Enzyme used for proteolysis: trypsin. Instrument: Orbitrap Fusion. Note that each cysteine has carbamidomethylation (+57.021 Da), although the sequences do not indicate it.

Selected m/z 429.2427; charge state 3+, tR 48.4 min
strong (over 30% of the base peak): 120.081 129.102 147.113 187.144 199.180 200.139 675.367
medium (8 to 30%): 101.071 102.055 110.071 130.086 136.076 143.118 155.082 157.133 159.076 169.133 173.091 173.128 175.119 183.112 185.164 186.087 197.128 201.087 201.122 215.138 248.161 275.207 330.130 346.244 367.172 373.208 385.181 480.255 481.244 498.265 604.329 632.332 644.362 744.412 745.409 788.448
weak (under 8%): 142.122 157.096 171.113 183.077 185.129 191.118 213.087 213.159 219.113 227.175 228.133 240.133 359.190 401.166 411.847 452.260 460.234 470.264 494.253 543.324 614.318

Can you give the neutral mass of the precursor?
That works out to 1284.706 Da: (m/z − 1.00728) × 3.

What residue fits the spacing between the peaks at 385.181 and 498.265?
The separation is 113.084, consistent with leucine or isoleucine (L/I) at residue mass 113.084.

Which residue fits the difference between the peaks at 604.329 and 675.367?
With a residue mass of 71.037, alanine (A) matches the gap of 71.038.

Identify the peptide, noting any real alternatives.
QAANIIAEEAKK
Confidence in the match: confident
Lower-ranked matches: none close

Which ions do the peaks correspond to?
101.071: a1, 102.055: imm(E), 129.102: y1-H2O, 130.086: y1-NH3, 147.113: y1, 183.077: b2-NH3, 275.207: y2, 330.130: internal AEE, 346.244: y3, 367.172: b4-H2O, 385.181: b4, 401.166: internal AEEA, 480.255: b5-H2O, 481.244: b5-NH3, 498.265: b5, 604.329: y5, 675.367: y6, 788.448: y7

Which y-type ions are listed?
y1, y2, y3, y5, y6 and y7.

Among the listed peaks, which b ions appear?
b4 and b5.

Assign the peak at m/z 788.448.
m/z 788.448: y7, the last 7 residues (IAEEAKK), charge 1+.

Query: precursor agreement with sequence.
The theoretical m/z is 429.2419, which gives an error of +1.9 ppm.